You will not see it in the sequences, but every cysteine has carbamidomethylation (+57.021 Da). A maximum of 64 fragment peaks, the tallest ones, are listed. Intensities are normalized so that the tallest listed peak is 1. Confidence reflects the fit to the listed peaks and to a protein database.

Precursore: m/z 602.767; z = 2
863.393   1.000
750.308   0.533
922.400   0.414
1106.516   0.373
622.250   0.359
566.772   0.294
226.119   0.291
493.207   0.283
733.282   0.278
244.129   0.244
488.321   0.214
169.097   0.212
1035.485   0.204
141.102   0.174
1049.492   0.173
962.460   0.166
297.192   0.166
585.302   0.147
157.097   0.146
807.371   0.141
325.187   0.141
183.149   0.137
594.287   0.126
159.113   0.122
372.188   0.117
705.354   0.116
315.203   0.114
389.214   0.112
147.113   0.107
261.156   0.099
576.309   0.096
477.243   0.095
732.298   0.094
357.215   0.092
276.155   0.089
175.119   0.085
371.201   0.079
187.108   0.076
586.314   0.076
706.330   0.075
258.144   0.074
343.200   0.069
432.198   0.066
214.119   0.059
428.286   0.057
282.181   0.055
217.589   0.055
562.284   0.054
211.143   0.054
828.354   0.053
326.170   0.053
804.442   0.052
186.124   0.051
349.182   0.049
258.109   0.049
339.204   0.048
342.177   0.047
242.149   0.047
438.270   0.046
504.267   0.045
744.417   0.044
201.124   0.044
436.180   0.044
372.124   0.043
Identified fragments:
175.119: y1
349.182: y3
477.243: y4
576.309: y5
705.354: y6
372.124: b3
Top candidate: (-17.03)-QEMQEVQSSR 90%
Calculated mass: 1203.5190 Da
Share of listed intensity explained: 5%
Bonds covered: 6 of 9
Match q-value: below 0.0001
Measured neutral mass: 1203.519 Da
Residues the ladder does not order: Q1-M3
Further peaks fit a co-eluting peptide: VGSVLQEGCEK/2 at m/z 603.29, with y1 147.113, b2 157.097, b3 244.129, y2 276.155, b4 343.200, y4 493.207, y5 622.250, y6 750.308, y7 863.393, y8 962.460, y9 1049.492, y10 1106.516

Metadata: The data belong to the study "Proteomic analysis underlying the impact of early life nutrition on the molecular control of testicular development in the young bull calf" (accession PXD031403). The sample is from Bos taurus. Recorded for this sample: material: testes parenchyma. Cleavage enzyme: trypsin. How were the spectra acquired? On Q Exactive, using HCD.